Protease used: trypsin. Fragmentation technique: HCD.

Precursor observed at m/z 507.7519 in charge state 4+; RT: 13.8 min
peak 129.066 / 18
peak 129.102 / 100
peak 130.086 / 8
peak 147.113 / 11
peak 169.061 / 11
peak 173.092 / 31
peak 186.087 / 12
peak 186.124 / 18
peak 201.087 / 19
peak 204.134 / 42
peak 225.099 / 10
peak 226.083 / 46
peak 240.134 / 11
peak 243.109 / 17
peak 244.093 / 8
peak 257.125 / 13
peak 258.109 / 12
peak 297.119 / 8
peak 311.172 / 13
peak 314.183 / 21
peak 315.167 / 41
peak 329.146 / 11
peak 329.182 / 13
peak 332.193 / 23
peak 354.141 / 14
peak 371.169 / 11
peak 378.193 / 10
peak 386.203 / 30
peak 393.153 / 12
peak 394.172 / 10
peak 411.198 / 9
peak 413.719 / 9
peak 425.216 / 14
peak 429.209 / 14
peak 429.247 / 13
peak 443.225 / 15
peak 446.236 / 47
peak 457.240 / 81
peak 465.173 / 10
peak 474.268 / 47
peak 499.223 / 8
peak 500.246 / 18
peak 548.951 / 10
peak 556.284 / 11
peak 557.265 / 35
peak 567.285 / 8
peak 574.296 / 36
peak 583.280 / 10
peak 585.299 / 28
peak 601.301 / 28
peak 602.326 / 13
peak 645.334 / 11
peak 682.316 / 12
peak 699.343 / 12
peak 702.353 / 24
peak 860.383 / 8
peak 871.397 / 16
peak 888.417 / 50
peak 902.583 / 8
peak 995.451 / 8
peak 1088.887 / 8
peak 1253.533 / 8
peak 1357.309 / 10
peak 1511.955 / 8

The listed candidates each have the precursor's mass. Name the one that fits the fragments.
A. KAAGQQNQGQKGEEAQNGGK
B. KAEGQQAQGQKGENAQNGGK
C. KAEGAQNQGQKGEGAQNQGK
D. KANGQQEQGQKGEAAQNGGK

C. Counting the matched b and y ions gives 4 for A, 6 for B, 14 for C and 5 for D.

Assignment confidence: secure, 99%
Peaks accounted for: {"129.066": "internal GA", "129.102": "y1-H2O", "130.086": "y1-NH3", "147.113": "y1", "173.092": "internal AE-CO", "186.087": "internal QG", "186.124": "y2-H2O", "201.087": "internal AE", "204.134": "y2", "226.083": "internal GEG-H2O", "243.109": "internal QN", "244.093": "internal GEG", "257.125": "internal GAQ", "258.109": "internal AEG", "311.172": "b3-H2O", "314.183": "y3-H2O", "315.167": "y3-NH3", "329.146": "internal AEGA", "329.182": "b3", "332.193": "y3", "371.169": "internal QNQ", "386.203": "b4", "429.209": "y4-NH3", "429.247": "a5", "443.225": "internal QKGE", "446.236": "y4", "457.240": "b5", "500.246": "y10-NH3++", "557.265": "y5-NH3", "574.296": "y5", "585.299": "b6", "601.301": "y12++", "645.334": "y6", "682.316": "b7-NH3", "699.343": "b7", "702.353": "y7", "871.397": "y9-NH3", "888.417": "y9", "995.451": "b10-NH3"}